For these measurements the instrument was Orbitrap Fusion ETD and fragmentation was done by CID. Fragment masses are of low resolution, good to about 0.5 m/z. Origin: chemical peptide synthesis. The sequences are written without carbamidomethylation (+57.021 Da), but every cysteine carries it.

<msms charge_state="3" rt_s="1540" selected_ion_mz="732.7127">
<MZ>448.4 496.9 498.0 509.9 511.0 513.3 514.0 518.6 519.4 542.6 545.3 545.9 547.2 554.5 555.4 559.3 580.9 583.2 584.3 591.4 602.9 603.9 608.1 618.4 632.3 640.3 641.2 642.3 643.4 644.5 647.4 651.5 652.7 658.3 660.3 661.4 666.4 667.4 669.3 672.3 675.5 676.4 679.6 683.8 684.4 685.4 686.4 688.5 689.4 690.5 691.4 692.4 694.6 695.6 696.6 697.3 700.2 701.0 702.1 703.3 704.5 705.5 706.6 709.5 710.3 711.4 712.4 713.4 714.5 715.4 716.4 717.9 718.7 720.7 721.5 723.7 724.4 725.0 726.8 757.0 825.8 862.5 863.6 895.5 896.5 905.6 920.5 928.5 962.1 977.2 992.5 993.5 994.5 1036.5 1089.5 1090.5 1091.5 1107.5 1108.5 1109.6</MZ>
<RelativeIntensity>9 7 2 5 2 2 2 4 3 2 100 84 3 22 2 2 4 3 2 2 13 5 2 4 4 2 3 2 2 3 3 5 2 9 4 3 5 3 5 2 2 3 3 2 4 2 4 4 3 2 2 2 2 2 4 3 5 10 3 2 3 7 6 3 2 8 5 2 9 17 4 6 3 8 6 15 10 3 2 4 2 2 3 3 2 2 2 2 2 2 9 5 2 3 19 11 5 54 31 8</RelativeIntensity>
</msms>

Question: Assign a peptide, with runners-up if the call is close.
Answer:
  RSEPLPPSATAPPPPGPM(ox)QPR (confidence 0.98)

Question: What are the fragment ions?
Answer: y4 (547.2); y8 (895.5); y8^2+ (448.4); y9 (992.5); y10 (1089.5); y10^2+ (545.3); b5 (583.2); b10 (1036.5); b11 (1107.5); b11^2+ (554.5); b12^2+ (602.9); y8 iso1 (896.5); y9 iso1 (993.5); y10 iso1 (1090.5); b11 iso1 (1108.5)

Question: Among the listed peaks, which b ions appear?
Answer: b5, b10, b11 and b12.

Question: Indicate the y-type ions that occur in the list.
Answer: y4, y8, y9 and y10.

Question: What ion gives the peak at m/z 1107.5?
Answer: The signal at m/z 1107.5 corresponds to b11, namely the first 11 residues (RSEPLPPSATA), charge 1+.